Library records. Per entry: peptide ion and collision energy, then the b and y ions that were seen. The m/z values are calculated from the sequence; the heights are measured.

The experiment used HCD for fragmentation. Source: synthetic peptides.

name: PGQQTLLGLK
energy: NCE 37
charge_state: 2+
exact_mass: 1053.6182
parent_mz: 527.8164
peak_list:
  147.113: 999  # y1
  957.573: 710  # y9
  155.081: 622  # b2
  317.218: 593  # y3
  283.140: 433  # b3
  430.302: 411  # y4
  644.434: 358  # y6
  772.493: 256  # y7
  543.386: 233  # y5
  260.197: 207  # y2
  411.199: 193  # b4
  512.246: 115  # b5
  900.551: 102  # y8

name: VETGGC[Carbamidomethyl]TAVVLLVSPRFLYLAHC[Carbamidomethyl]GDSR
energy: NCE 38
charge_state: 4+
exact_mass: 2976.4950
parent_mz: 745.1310
peak_list:
  262.151: 999  # y2
  229.118: 596  # b2
  1002.528: 478  # y17++
  1052.062: 478  # y18++
  945.986: 330  # y16++
  1101.596: 306  # y19++
  889.444: 302  # y15++
  175.119: 227  # y1
  839.910: 204  # y14++
  1137.115: 139  # y20++
  594.230: 134  # y5
  1187.639: 130  # y21++
  802.326: 91  # y7
  796.394: 85  # y13++
  731.289: 84  # y6
  366.148: 76  # y6++
  434.199: 65  # y4
  668.688: 38  # y17+++
  330.166: 32  # b3

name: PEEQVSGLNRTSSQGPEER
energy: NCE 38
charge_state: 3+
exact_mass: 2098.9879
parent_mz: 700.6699
peak_list:
  175.119: 999  # y1
  227.103: 880  # b2
  759.369: 682  # y14++
  937.454: 614  # y17++
  304.162: 579  # y2
  872.932: 333  # y16++
  1001.975: 307  # y18++
  356.145: 289  # b3
  808.903: 282  # y15++
  587.278: 237  # y5
  715.853: 217  # y13++

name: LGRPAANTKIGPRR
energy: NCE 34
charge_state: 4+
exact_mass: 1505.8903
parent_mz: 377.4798
peak_list:
  465.276: 999  # y13+++
  175.119: 245  # y1
  590.849: 238  # y11++
  414.264: 234  # y7++
  471.286: 174  # y8++
  299.693: 158  # y5++
  363.740: 153  # y6++
  495.304: 133  # b5
  485.294: 116  # y4
  566.341: 100  # b6
  506.804: 97  # y9++
  542.323: 88  # y10++
  598.378: 77  # y5
  327.214: 72  # b3
  394.235: 68  # y11+++
  243.151: 47  # y4++
  446.269: 46  # y12+++
  680.384: 44  # b7
  171.113: 31  # b2
  455.267: 30  # b9++
  424.267: 30  # b4
  428.273: 26  # y3
  248.156: 21  # b5++
  276.512: 16  # y7+++
  214.640: 14  # y3++
  283.674: 13  # b6++
  444.933: 12  # b13+++
  726.473: 9  # y6
  511.809: 7  # b10++
  909.526: 6  # b9
  164.111: 6  # b3++
  340.696: 6  # b7++
  314.526: 5  # y8+++
  540.320: 5  # b11++
  242.829: 5  # y6+++
  212.637: 3  # b4++

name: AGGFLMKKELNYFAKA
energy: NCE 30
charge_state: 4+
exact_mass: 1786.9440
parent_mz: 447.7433
peak_list:
  572.976: 999  # y15+++
  218.150: 614  # y2
  671.863: 491  # y11++
  436.255: 489  # y4
  728.405: 432  # y12++
  289.187: 425  # y3
  599.319: 401  # y5
  606.343: 279  # y10++
  553.969: 253  # y14+++
  129.066: 230  # b2
  713.362: 199  # y6
  534.962: 167  # y13+++
  485.939: 158  # y12+++
  538.302: 150  # b10++
  448.244: 149  # y11+++
  542.295: 137  # y9++
  750.389: 135  # b13++
  446.240: 133  # b5
  1083.583: 113  # y9
  826.446: 96  # y7
  333.156: 94  # b4
  955.488: 78  # y8
  566.973: 72  # b15+++
  801.939: 59  # y13++
  676.855: 55  # b12++
  186.087: 54  # b3
  962.513: 52  # b9
  595.324: 45  # b11++
  300.163: 38  # y5++
  218.631: 37  # y4++
  478.248: 34  # y8++
  357.184: 29  # y6++

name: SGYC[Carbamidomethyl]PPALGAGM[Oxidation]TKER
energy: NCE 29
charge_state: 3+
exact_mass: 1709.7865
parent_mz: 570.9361
peak_list:
  622.327: 999  # y12++
  573.800: 162  # y11++
  702.342: 140  # y13++
  308.124: 80  # b3
  468.155: 41  # b4
  865.420: 31  # y8
  1146.594: 19  # y11
  489.755: 17  # y9++
  433.213: 14  # y8++
  525.274: 14  # y10++
  175.119: 12  # y1
  978.504: 12  # y9
  737.361: 11  # y6
  145.061: 10  # b2
  783.874: 10  # y14++
  1049.541: 9  # y10
  808.398: 7  # y7
  812.385: 5  # y15++
  733.297: 5  # b7
  369.184: 5  # y6++
  533.304: 5  # y4
  304.162: 5  # y2
  404.703: 4  # y7++
  680.340: 3  # y5
  432.257: 2  # y3
  1243.646: 2  # y12
  846.381: 2  # b8
  903.403: 1  # b9

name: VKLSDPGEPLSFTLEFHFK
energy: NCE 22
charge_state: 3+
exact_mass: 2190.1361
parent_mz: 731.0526
peak_list:
  824.922: 999  # y14++
  982.494: 853  # y17++
  683.364: 596  # y11++
  543.314: 502  # b5
  228.171: 489  # b2
  826.430: 478  # b8
  578.295: 404  # y9++
  578.309: 404  # y4
  925.952: 361  # y16++
  921.483: 344  # y7
  707.351: 308  # y5
  820.435: 298  # y6
  1155.583: 262  # y9
  686.361: 206  # b13++
  462.245: 182  # b9++
  1068.551: 177  # y8
  1365.720: 156  # y11
  534.779: 145  # y8++
  294.181: 143  # y2
  562.303: 142  # b11++
  341.255: 140  # b3
  461.245: 132  # y7++
  1036.567: 131  # b10
  882.436: 121  # y15++
  949.488: 110  # b17++
  635.838: 110  # b12++
  518.787: 99  # b10++
  807.425: 95  # b15++
  431.240: 94  # y3
  1123.599: 93  # b11
  742.903: 85  # b14++
  413.719: 72  # b8++
  147.113: 59  # y1
  1023.023: 56  # b18++
  410.721: 52  # y6++
  428.287: 51  # b4
  1270.668: 47  # b12
  923.483: 39  # b9
  1046.541: 31  # y18++
  697.388: 30  # b7
  747.885: 29  # y12++
  1371.715: 29  # b13
  776.396: 26  # y13++
  1268.667: 25  # y10
  880.959: 17  # b16++

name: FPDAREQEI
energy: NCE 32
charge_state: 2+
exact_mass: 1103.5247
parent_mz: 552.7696
peak_list:
  479.235: 999  # y8++
  860.411: 969  # y7
  957.464: 593  # y8
  745.384: 363  # y6
  132.102: 197  # y1
  844.395: 126  # b7
  973.437: 108  # b8
  422.701: 101  # b7++
  245.128: 80  # b2
  674.347: 73  # y5
  487.222: 70  # b8++
  360.155: 61  # b3

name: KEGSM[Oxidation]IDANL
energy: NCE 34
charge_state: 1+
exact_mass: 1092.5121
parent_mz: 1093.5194
peak_list:
  777.345: 999  # b7
  662.318: 589  # b6
  549.234: 431  # b5
  848.382: 425  # b8
  962.425: 405  # b9
  402.198: 177  # b4
  258.145: 165  # b2
  315.166: 108  # b3
  246.145: 96  # y2
  432.209: 84  # y4
  545.293: 78  # y5
  965.424: 70  # y9

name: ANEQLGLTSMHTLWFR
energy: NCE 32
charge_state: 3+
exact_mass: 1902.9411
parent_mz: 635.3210
peak_list:
  674.845: 999  # y11++
  731.387: 740  # y12++
  859.457: 639  # y6
  589.792: 542  # y9++
  722.398: 541  # y5
  186.087: 460  # b2
  1077.530: 349  # y8
  315.130: 325  # b3
  175.119: 317  # y1
  1178.578: 315  # y9
  539.269: 256  # y8++
  990.498: 252  # y7
  508.267: 240  # y3
  646.334: 222  # y10++
  621.351: 201  # y4
  430.232: 191  # y6++
  1348.683: 188  # y11
  322.187: 135  # y2
  859.938: 76  # y14++
  443.188: 71  # b4
  1461.767: 58  # y12
  495.753: 56  # y7++
  556.273: 56  # b5

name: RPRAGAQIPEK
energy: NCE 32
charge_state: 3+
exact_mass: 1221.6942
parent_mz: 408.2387
peak_list:
  369.212: 999  # b7++
  425.754: 578  # b8++
  538.802: 379  # b10++
  147.113: 239  # y1
  373.208: 192  # y3
  474.280: 121  # b9++
  737.417: 105  # b7
  187.108: 56  # y3++
  276.155: 55  # y2
  305.183: 52  # b6++
  850.501: 36  # b8
  533.804: 32  # y10++
  609.358: 19  # b6
  486.292: 13  # y4
  254.161: 13  # b2
  813.446: 11  # y8
  205.635: 10  # b3++
  538.321: 9  # b5

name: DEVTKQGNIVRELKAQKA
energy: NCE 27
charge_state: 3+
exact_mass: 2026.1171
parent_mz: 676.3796
peak_list:
  245.077: 999  # b2
  727.926: 630  # y13++
  791.973: 415  # y14++
  663.896: 280  # y12++
  905.495: 274  # b16++
  218.150: 269  # y2
  344.145: 255  # b3
  445.193: 181  # b4
  872.411: 107  # b8
  841.465: 94  # b15++
  805.947: 92  # b14++
  417.246: 87  # y4
  741.899: 86  # b13++
  701.346: 64  # b6
  521.822: 48  # y9++
  346.208: 46  # y3
  620.836: 39  # b11++
  493.251: 32  # b9++

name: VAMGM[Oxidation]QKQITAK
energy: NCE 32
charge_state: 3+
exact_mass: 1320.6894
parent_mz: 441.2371
peak_list:
  611.818: 999  # y11++
  576.299: 853  # y10++
  147.113: 545  # y1
  319.198: 525  # y3
  218.150: 487  # y2
  171.113: 484  # b2
  510.779: 450  # y9++
  688.435: 324  # y6
  816.494: 303  # y7
  560.340: 269  # y5
  432.282: 213  # y4
  1020.551: 105  # y9
  482.268: 78  # y8++

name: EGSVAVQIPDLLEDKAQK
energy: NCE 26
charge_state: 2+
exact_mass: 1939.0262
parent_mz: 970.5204
peak_list:
  1156.621: 999  # y10
  784.420: 366  # b8
  784.438: 366  # y14++
  1397.763: 245  # y12
  1269.705: 234  # y11
  671.336: 157  # b7
  444.209: 143  # b5
  543.277: 115  # b6
  944.541: 103  # y8
  474.303: 79  # y4
  1496.832: 74  # y13
  748.920: 70  # y13++
  831.457: 58  # y7
  833.972: 58  # y15++
  718.373: 47  # y6
  699.385: 46  # y12++
  1567.869: 25  # y14
  373.172: 24  # b4
  274.103: 24  # b3
  346.208: 22  # y3
  147.113: 17  # y1
  897.468: 17  # b17++
  589.330: 17  # y5
  1059.568: 16  # y9